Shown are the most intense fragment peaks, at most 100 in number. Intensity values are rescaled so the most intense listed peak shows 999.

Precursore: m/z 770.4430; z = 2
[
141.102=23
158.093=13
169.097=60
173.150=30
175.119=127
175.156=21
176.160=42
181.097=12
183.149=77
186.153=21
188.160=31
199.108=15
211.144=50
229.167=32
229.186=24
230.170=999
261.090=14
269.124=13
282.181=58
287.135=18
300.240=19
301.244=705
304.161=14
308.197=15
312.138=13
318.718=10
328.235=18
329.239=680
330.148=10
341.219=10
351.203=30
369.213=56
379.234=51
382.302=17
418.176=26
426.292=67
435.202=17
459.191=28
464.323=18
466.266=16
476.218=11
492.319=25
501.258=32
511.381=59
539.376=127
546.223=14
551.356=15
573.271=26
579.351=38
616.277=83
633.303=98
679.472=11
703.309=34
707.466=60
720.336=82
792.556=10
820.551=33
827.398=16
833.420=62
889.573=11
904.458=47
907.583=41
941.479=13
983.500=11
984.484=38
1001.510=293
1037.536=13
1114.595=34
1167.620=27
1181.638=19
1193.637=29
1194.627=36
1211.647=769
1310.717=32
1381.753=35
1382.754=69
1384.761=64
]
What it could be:
#1 [TMT6plex]-VPLPALSPTMER [99%]
Backbone bonds with an ion: 10 of 11 | Protein: dihydrolipoyllysine-residue acetyltransferase (Dlat, Q9VM14) | Residues whose order the peaks leave open: P8-T9
Peak assignments: {"141.102": "int. PA-28", "158.093": "y1-17", "169.097": "int. PA", "175.119": "y1", "181.097": "int. PT-18", "183.149": "int. PL-28", "199.108": "int. PT", "211.144": "int. PL", "230.170": "cleaved tag", "261.090": "int. ME", "282.181": "int. LPA", "287.135": "y2-17", "301.244": "a1", "304.161": "y2", "308.197": "int. PLP", "312.138": "int. PTM-18", "329.239": "b1", "330.148": "int. PTM", "369.213": "int. PALS", "379.234": "int. PLPA", "418.176": "y3-17", "426.292": "b2", "435.202": "y3", "459.191": "int. PTME", "466.266": "int. PALSP", "492.319": "int. PLPAL", "501.258": "y9^2+", "511.381": "a3", "539.376": "b3", "579.351": "int. PLPALS", "616.277": "y5-17", "633.303": "y5", "679.472": "a5", "703.309": "y6-17", "707.466": "b5", "720.336": "y6", "792.556": "a6", "820.551": "b6", "833.420": "y7", "889.573": "b7-18", "904.458": "y8", "907.583": "b7", "983.500": "y9-18", "984.484": "y9-17", "1001.510": "y9", "1114.595": "y10", "1193.637": "y11-18", "1194.627": "y11-17", "1211.647": "y11"}

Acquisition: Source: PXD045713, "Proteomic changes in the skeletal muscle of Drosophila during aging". Source species: Drosophila melanogaster. Cleavage enzyme: trypsin. Data were collected with HCD fragmentation on Orbitrap Fusion.